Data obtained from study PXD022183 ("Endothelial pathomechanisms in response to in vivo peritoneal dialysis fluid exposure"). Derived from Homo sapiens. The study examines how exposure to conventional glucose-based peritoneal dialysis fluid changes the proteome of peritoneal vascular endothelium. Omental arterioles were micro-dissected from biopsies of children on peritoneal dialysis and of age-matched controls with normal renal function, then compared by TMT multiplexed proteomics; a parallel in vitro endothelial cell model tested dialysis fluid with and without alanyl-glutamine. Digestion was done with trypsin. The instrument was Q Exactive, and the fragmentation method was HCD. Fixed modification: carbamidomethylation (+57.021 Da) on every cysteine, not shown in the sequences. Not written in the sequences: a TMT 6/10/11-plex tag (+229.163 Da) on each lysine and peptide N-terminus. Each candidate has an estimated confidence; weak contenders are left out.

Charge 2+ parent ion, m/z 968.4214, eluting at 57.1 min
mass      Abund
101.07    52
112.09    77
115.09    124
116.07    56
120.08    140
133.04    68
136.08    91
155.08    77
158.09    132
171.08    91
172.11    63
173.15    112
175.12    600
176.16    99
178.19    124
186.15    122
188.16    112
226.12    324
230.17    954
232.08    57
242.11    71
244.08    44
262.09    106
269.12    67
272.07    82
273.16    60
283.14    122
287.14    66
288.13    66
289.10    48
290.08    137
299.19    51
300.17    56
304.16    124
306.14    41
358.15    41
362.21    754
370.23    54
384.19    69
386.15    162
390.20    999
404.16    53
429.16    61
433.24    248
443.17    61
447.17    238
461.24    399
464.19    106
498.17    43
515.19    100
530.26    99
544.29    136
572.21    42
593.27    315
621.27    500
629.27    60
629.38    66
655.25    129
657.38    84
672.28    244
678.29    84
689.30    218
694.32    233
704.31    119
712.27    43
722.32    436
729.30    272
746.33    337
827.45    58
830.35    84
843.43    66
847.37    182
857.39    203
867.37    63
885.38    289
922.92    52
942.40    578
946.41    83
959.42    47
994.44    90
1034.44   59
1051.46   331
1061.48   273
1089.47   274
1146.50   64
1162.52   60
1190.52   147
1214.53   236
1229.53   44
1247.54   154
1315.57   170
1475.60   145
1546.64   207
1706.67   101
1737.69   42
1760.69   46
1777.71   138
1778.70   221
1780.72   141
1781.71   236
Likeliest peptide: CACTYGFTGPQCER (0.99)
Modifications: only the fixed ones | Formula: C77[13C]4H123N22[15N]O26S3 | Matched intensity: 79% | Cleavages seen: 12 of 13 | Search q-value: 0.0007 | Protein: Fibrillin-1 (FBN1, P35555) | Residues: 166-179 | Protein's organism: Homo sapiens | Observed mass: 1934.828 Da | Order not fixed by the main ion series: P10-Q11
Marked peaks: 175.12 (y1 +R); 304.16 (y2 +E); 464.19 (y3 +C); 689.30 (y5 +PQ); 746.33 (y6 +G); 847.37 (y7 +T); 994.44 (y8 +F); 1051.46 (y9 +G); 1214.53 (y10 +Y); 1315.57 (y11 +T); 1475.60 (y12 +C); 1546.64 (y13 +A); 390.20 (b1 +C); 461.24 (b2 +A); 621.27 (b3 +C); 722.32 (b4 +T); 885.38 (b5 +Y); 942.40 (b6 +G); 1089.47 (b7 +F); 1190.52 (b8 +T); 1247.54 (b9 +G); 158.09 (y1-NH3); 287.14 (y2-NH3); 447.17 (y3-NH3); 672.28 (y5-NH3); 729.30 (y6-NH3); 830.35 (y7-NH3); 1034.44 (y9-NH3); 704.31 (b4-H2O); 867.37 (b5-H2O); 1229.53 (b9-H2O); 362.21 (a1); 433.24 (a2); 593.27 (a3); 694.32 (a4); 857.39 (a5); 1061.48 (a7); 1162.52 (a8); 959.42 (prec-H2O++); 155.08 (internal-GP); 226.12 (internal-PQ); 232.08 (internal-AC); 244.08 (internal-CT-H2O); 262.09 (internal-CT); 272.07 (internal-CE-H2O); 283.14 (internal-GPQ); 288.13 (internal-GFT-H2O); 289.10 (internal-QC); 290.08 (internal-CE); 306.14 (internal-GFT); 384.19 (internal-TGPQ); 386.15 (internal-PQC); 443.17 (internal-GPQC); 515.19 (internal-PQCE); 101.07 (Imm-Q); 112.09 (Imm-R-NH3); 120.08 (Imm-F); 133.04 (Imm-C(cam)); 136.08 (Imm-Y); 230.17 (cleaved tag)